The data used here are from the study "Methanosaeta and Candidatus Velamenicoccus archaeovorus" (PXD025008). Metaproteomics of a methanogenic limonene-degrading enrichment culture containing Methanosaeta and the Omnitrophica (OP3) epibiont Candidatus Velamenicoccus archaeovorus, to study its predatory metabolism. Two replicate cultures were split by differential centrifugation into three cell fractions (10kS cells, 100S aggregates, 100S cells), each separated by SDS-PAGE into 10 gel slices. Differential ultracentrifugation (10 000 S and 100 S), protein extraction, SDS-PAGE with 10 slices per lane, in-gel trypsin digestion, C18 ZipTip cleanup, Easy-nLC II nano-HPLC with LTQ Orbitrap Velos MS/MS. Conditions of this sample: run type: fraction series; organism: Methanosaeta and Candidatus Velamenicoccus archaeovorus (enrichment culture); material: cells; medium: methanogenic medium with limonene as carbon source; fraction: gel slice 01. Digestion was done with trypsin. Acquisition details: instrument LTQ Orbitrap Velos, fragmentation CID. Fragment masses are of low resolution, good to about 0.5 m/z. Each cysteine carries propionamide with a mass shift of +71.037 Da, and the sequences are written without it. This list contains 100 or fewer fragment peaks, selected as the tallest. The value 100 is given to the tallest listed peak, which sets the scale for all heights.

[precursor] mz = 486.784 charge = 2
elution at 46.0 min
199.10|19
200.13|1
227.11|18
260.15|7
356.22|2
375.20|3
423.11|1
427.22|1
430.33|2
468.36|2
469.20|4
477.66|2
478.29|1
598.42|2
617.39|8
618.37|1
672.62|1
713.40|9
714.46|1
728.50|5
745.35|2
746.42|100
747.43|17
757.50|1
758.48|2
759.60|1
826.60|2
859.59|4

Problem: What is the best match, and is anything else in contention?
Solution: LIEELDLK
Confidence: 0.99

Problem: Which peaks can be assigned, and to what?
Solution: [(260.15, "y2+"), (375.20, "y3+"), (617.39, "y5+"), (746.42, "y6+"), (859.59, "y7+"), (227.11, "b2+"), (356.22, "b3+"), (598.42, "b5+"), (713.40, "b6+"), (728.50, "y6-H2O+"), (199.10, "a2+"), (618.37, "y5+ isotope"), (714.46, "b6+ isotope"), (747.43, "y6+ isotope")]

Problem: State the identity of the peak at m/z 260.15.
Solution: Peak m/z 260.15 -> y2+: the last 2 residues (LK), charge 1+.

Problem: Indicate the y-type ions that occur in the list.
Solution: y2, y3, y5, y6 and y7.

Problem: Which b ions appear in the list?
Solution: b2, b3, b5 and b6.

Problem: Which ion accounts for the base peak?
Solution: m/z 746.42 is labelled y6+, which refers to the last 6 residues (EELDLK), charge 1+.